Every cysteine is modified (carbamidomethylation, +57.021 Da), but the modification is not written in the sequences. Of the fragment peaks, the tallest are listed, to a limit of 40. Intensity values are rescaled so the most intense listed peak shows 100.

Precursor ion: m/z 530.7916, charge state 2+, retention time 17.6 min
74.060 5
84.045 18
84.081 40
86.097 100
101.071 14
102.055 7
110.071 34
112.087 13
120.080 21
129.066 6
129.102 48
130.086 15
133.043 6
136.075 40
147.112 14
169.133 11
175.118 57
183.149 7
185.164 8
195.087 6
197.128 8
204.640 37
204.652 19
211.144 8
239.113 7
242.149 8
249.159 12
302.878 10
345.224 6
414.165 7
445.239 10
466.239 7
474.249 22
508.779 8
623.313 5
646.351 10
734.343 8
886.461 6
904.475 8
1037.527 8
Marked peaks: [(175.118, "y1"), (466.239, "y3"), (474.249, "y8++"), (211.144, "b2"), (886.461, "b8"), (734.343, "y6-NH3"), (183.149, "a2"), (84.045, "Imm-Q-NH3"), (86.097, "Imm-L/I"), (101.071, "Imm-Q"), (112.087, "Imm-R-NH3"), (136.075, "Imm-Y")]
Putative peptide: LPVDVAYQR (long shot, 25%)

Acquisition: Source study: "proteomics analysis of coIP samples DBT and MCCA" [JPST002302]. Derived from Mus musculus. Conditions of this sample: genotype: wild type; treatment: IgG control pull-down. Digestion: trypsin. The spectra come from Q Exactive, and fragmentation was by HCD.